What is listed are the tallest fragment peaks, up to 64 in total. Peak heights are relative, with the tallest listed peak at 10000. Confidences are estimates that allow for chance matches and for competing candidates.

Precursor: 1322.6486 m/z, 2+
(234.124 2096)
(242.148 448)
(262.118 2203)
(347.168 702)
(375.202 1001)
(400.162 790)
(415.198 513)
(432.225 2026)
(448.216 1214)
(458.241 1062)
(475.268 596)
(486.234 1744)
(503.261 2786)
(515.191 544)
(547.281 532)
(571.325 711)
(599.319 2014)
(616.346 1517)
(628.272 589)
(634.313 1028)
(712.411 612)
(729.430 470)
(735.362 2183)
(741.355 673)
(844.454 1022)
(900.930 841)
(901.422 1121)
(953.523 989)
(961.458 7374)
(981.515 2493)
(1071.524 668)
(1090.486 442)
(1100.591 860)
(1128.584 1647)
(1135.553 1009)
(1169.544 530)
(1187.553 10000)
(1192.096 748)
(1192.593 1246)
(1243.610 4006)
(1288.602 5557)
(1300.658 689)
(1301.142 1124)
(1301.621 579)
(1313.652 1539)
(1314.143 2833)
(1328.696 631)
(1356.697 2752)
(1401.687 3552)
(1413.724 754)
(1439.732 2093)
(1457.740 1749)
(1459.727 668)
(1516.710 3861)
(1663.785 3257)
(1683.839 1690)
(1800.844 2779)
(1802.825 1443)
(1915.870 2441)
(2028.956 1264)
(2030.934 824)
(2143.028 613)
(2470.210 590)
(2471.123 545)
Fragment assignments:
234.124	a2+
242.148	LGA internal
262.118	b2+
347.168	y3+
375.202	b3+
400.162	DHF internal
432.225	b4+
448.216	y4+
475.268	a5+
503.261	b5+
515.191	DHFD internal
547.281	y5+
616.346	b6+
634.313	y6+
729.430	b7+
735.362	y7+
844.454	b8+
900.930	y16++
953.523	a9+
961.458	y9+
981.515	b9+
1071.524	y19++
1100.591	a10+
1128.584	b10+
1135.553	y21++
1169.544	y11-H2O+
1187.553	y11+
1192.096	y22++
1192.593	y22++ 13C
1243.610	b11+
1288.602	y12+
1313.652	prec-H2O++
1314.143	prec-NH3++
1328.696	a12+
1356.697	b12+
1401.687	y13+
1439.732	b13-H2O+
1457.740	b13+
1516.710	y14+
1663.785	y15+
1683.839	b15+
1800.844	y16+
1915.870	y17+
2028.956	y18+
Proposed sequence: [+57.0215]-GFLGALLDHFDITPEPETSVTGDR
ID confidence: very low, 30%
Measured neutral mass: 2643.283 Da

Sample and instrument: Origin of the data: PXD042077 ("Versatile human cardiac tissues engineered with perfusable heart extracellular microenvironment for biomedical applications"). This one is from Sus scrofa domesticus. Decellularized porcine heart extracellular matrix (HEM) hydrogel, used as a scaffold for engineered human cardiac tissues, was profiled by bottom-up proteomics. The design tests reproducibility across production batches from one donor (A#1–A#3) and across different donor hearts (A, B, C). Experimental condition: material: decellularized heart extracellular matrix hydrogel. The peptides result from digestion with trypsin. The fragmentation method was HCD, and the measurements were made on Q Exactive HF.